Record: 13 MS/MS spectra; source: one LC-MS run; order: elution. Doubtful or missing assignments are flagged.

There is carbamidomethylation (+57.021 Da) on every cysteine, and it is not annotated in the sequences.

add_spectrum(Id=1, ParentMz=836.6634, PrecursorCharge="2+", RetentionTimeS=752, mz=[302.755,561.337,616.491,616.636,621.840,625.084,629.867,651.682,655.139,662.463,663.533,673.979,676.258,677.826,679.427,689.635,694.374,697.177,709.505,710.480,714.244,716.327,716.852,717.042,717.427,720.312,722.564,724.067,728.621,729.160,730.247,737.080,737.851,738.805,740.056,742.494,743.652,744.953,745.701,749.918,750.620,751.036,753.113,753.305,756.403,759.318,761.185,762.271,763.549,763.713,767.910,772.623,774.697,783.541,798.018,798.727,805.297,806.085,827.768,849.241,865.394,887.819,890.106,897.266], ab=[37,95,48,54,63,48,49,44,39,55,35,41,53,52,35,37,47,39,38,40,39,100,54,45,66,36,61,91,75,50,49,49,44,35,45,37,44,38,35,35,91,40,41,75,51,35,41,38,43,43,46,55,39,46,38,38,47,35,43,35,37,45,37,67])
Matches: unassigned

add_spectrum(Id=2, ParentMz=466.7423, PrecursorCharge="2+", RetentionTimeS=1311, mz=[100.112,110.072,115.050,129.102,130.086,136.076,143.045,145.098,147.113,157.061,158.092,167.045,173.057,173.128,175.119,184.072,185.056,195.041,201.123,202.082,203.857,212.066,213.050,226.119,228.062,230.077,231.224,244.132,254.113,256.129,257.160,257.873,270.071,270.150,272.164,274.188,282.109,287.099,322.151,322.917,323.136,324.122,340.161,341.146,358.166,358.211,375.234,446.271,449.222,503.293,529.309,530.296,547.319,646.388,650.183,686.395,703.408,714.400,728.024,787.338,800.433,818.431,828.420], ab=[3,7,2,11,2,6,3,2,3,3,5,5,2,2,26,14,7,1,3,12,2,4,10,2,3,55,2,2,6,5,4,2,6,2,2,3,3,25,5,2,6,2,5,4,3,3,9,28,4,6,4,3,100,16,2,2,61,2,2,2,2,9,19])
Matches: not identified

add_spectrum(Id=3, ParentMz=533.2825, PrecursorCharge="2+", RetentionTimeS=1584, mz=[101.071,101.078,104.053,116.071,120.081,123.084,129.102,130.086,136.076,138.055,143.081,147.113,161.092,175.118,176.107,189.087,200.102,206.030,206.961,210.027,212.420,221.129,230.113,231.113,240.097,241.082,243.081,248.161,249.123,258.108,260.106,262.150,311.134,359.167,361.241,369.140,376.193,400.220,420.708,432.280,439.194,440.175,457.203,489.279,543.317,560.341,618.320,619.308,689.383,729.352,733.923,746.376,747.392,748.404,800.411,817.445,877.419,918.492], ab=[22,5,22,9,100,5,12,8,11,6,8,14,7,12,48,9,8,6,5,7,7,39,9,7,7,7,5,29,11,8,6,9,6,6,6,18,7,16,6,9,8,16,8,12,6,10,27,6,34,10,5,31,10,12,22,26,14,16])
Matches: not identified
A peptide near this m/z would explain some peaks: STMQELNSR/2 at m/z 533.25, with y1 175.118, b2 189.087, y2 262.150, y3 376.193, y4 489.279, y5 618.320, y6 746.376, y7 877.419

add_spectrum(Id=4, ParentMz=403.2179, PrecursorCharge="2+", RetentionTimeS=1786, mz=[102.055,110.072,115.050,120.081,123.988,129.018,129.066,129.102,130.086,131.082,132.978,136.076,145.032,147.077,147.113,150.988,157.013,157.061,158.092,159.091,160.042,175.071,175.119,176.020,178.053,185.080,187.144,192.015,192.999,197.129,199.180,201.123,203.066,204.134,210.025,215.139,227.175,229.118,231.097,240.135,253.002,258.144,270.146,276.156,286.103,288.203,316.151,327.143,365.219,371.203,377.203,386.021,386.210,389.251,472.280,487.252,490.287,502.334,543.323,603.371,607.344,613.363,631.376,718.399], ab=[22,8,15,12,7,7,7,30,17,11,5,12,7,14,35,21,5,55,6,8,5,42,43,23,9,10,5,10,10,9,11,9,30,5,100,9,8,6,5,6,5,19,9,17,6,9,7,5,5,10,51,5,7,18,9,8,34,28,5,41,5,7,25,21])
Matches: not identified

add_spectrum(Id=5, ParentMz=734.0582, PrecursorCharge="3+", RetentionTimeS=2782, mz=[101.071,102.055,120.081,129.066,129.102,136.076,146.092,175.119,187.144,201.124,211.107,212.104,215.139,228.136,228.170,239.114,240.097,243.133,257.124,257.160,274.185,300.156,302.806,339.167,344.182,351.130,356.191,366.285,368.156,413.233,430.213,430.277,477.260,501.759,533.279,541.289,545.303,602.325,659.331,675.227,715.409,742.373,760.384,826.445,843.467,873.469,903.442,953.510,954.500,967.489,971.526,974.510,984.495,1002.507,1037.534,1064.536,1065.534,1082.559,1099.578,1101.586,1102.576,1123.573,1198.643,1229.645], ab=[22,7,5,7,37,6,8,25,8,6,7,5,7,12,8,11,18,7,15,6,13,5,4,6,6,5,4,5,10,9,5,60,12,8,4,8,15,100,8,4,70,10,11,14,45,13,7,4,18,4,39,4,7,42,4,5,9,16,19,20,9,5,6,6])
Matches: unknown

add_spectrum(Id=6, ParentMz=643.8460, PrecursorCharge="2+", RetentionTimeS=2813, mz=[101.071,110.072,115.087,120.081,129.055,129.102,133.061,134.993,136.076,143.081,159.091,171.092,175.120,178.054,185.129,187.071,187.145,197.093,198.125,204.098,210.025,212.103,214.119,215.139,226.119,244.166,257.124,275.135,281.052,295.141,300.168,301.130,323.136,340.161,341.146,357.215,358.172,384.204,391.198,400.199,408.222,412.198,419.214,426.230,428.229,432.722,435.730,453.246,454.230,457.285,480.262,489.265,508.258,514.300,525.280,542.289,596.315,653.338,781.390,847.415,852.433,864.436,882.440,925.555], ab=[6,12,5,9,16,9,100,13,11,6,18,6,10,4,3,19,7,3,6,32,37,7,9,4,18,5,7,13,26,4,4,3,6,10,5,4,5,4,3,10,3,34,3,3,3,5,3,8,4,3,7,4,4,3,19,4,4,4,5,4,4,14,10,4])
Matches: no reliable match

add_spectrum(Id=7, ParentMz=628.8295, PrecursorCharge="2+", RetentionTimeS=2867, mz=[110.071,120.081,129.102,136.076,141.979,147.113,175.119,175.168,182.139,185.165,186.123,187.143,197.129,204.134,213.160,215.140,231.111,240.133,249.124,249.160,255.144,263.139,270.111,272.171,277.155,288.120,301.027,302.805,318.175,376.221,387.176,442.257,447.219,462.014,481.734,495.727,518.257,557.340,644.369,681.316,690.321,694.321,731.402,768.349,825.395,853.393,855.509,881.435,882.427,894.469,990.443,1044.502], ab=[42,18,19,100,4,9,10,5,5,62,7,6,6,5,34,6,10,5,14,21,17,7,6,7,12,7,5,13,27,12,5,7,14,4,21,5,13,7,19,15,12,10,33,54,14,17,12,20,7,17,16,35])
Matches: unidentified

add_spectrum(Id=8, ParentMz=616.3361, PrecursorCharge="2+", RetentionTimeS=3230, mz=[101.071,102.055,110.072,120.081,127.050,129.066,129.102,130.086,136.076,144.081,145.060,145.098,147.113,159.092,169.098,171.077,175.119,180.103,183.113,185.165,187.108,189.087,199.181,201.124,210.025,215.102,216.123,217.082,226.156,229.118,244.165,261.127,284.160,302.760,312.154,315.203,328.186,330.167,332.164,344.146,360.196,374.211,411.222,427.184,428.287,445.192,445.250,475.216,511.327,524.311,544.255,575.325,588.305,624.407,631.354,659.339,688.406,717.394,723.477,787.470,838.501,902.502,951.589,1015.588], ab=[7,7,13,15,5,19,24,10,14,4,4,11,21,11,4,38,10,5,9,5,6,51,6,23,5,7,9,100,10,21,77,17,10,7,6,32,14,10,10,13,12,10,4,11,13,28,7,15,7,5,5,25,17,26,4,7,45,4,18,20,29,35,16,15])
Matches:
- SELDIVRGNTK [likely, 80%]
- something else [long shot, 20%]
Fragment ions:
m/z 217.082: b2
m/z 189.087: a2
m/z 902.502: y8
m/z 445.192: b4
m/z 575.325: y5
m/z 129.102: y1-H2O
m/z 147.113: y1
m/z 787.470: y7
m/z 1015.588: y9
m/z 328.186: internal DIV
m/z 427.184: b4-H2O
m/z 330.167: b3
m/z 130.086: y1-NH3
m/z 102.055: imm(E)
m/z 312.154: b3-H2O

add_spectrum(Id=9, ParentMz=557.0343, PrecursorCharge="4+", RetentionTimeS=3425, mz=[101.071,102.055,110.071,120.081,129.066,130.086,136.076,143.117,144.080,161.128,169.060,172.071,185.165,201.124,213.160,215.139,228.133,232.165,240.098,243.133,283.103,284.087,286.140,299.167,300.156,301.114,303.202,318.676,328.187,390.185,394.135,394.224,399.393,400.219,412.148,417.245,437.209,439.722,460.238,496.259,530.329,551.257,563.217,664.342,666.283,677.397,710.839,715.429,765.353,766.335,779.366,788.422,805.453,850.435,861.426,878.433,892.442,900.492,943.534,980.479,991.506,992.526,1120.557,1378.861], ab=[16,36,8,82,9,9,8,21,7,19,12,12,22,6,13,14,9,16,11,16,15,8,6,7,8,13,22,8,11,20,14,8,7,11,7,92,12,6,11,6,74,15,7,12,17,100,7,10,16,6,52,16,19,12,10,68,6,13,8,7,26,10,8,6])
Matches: no peptide assigned

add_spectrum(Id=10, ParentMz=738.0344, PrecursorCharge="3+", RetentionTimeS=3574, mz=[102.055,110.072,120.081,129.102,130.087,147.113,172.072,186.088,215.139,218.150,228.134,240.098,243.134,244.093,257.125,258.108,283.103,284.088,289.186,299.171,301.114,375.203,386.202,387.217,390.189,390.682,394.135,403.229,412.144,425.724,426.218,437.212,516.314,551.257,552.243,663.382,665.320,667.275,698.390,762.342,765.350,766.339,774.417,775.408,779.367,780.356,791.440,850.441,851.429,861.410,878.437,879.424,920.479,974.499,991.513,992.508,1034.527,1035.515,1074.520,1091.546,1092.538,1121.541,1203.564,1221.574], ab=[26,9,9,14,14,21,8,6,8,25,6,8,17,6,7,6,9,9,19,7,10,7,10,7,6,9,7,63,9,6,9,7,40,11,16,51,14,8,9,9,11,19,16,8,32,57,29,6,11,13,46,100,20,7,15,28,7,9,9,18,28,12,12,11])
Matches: not identified
A peptide near this m/z would explain some peaks: LGEHNIDVLEGNEQFINAAK/3 at m/z 737.70, with y1 147.113, y2 218.150, y3 289.186, y4 403.229, b4 437.212, y5 516.314, b5 551.257, y6 663.382, b7 779.367, y7 791.440, b8 878.437, y8 920.479, y9 1034.527, y10 1091.546

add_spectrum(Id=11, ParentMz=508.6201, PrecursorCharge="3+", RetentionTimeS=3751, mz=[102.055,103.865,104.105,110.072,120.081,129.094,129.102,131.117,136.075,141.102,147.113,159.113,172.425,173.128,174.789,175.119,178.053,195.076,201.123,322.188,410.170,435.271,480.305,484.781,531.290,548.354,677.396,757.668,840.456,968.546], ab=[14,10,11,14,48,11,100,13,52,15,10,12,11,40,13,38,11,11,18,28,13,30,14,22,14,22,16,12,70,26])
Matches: none found

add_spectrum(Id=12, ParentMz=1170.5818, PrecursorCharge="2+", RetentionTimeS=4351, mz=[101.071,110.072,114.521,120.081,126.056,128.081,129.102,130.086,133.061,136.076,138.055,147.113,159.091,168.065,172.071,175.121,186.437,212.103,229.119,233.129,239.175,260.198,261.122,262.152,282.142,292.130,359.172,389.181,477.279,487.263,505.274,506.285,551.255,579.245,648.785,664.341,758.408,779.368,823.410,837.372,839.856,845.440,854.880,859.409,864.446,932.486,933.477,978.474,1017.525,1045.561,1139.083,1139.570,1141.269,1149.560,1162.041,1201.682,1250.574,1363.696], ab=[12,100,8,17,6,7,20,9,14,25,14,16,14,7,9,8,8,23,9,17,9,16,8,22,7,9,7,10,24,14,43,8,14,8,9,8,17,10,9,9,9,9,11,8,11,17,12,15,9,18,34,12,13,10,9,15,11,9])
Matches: no peptide assigned

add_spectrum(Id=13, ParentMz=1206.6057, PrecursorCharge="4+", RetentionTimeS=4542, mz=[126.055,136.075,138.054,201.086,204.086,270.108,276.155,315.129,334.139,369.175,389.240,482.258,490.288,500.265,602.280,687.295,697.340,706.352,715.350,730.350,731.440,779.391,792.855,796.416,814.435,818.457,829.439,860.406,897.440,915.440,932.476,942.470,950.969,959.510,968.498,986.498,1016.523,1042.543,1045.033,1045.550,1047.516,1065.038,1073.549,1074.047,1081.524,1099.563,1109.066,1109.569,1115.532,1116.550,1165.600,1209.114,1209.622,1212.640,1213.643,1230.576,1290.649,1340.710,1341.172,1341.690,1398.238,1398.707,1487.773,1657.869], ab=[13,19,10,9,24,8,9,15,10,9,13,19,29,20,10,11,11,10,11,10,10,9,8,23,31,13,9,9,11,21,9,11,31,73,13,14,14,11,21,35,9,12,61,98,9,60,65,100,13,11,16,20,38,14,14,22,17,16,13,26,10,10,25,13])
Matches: unidentified

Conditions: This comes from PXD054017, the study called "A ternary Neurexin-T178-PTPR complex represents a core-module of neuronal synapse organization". The study's record names Mus musculus and Rattus norvegicus. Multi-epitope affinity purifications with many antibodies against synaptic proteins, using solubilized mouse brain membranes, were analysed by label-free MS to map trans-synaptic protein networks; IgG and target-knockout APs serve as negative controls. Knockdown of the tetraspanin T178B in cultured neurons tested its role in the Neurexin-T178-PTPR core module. Proteins were proteolysed with trypsin.